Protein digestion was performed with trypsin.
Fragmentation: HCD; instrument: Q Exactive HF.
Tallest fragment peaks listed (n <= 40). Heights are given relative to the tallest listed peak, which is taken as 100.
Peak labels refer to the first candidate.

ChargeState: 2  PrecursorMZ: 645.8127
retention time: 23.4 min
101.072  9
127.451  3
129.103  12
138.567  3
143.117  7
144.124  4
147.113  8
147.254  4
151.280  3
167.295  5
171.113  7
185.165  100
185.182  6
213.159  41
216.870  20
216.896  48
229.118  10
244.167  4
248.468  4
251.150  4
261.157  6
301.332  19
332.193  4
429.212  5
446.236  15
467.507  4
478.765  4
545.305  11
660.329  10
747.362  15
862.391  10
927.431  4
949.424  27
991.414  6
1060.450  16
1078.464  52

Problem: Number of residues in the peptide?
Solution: It has 12 residues.

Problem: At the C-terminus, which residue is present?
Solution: Lysine (K)

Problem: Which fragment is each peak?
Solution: y1-H2O at 129.103, y1 at 147.113, a2 at 185.165, b2 at 213.159, int. VE at 229.118, y2 at 261.157, y3 at 332.193, y4-NH3 at 429.212, y4 at 446.236, y5 at 545.305, y6 at 660.329, y7 at 747.362, y8 at 862.391, y9 at 949.424, y10-H2O at 1060.450, y10 at 1078.464

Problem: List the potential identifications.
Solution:
  LVESDSDVNANK | 99%